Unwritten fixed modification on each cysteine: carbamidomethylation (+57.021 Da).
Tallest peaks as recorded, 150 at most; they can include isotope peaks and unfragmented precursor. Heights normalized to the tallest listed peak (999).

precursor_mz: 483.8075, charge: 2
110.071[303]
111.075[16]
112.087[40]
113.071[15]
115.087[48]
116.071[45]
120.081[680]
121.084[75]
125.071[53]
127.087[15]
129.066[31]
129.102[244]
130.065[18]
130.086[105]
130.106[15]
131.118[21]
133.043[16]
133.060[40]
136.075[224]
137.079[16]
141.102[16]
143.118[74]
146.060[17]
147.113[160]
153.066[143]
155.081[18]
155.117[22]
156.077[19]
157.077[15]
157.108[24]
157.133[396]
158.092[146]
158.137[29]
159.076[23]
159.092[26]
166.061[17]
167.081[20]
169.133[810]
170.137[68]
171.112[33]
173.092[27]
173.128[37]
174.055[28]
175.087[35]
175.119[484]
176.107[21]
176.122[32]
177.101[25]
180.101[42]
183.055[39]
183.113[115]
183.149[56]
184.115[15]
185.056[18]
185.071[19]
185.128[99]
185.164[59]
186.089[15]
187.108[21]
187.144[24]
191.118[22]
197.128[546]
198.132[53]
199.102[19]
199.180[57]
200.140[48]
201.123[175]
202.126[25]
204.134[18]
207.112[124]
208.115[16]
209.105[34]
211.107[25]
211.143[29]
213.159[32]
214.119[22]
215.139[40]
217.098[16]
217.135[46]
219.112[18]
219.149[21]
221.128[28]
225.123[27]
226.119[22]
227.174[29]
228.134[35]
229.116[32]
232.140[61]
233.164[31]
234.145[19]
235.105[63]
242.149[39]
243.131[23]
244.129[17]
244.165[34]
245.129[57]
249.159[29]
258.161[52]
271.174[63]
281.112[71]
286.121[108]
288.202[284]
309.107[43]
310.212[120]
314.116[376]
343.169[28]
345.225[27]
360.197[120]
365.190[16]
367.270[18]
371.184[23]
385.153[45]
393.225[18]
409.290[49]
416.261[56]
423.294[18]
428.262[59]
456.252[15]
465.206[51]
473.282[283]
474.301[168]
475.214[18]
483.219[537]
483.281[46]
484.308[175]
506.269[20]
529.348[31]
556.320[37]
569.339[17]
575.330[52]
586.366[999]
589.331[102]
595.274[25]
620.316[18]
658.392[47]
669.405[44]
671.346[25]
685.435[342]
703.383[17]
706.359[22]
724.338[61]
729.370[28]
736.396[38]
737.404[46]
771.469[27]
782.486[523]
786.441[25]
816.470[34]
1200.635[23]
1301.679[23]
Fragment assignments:
y1: 175.119
y2: 232.140
y3: 360.197
y4: 473.282
y5: 586.366
y6: 685.435
y7: 782.486
b2: 185.128
y1-H2O: 157.108
y1-NH3: 158.092
y3-NH3: 343.169
y4-NH3: 456.252
y5-NH3: 569.339
a2: 157.133
int IPV: 310.212
int IPVI: 423.294
imm R-NH3: 112.087
a2 iso1: 158.137
y1 iso1: 176.122
First choice: AIPVILQGR, probability 0.99
PTMs: none
Calculated monoisotopic mass: 965.6022 Da
Precursor error: -1.8 ppm
Matched intensity: 30%
Precursor neutral mass: 965.600 Da

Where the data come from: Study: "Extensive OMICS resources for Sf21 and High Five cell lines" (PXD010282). The study's record names Spodoptera frugiperda and Trichoplusia ni. Recorded for this sample: strain: Sf21; material: cells; extract: tryptic peptides, high pH reversed-phase prefractionated; method: MaxQuant Andromeda peak list, HCD FTMS. Digestion of the proteins employed trypsin. Note that fragments of known charge are reported as if singly charged.